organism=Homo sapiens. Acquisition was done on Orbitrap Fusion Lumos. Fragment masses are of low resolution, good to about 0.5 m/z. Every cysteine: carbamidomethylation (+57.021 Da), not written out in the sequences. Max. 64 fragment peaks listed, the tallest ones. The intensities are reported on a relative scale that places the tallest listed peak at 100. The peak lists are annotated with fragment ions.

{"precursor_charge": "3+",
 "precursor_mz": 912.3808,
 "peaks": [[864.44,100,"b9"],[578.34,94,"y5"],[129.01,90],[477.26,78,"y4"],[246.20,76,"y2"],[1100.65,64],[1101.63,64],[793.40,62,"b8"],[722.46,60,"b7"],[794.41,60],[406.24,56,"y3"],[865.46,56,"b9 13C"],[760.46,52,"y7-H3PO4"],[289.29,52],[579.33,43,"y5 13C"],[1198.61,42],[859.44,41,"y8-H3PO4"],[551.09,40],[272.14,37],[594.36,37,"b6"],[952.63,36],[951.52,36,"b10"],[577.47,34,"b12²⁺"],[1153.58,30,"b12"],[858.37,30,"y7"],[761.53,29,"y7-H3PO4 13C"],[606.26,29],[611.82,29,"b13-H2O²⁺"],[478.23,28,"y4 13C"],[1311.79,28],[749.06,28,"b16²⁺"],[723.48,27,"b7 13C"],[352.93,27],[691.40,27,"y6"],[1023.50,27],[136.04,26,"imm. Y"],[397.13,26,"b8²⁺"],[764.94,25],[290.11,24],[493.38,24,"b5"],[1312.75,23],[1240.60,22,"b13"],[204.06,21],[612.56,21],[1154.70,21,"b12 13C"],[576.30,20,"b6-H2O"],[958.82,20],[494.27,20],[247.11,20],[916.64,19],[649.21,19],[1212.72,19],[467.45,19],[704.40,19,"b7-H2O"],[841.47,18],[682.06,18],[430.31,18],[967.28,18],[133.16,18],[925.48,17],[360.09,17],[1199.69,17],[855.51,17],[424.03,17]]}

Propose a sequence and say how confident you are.
* KGGSYTQAASSDSAQGS[+79.9663]DVS[+79.9663]LTACKV [very high, 98%]

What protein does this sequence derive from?
HLA class I histocompatibility antigen, A alpha chain (HLA-A, P04439), residues 340 to 365.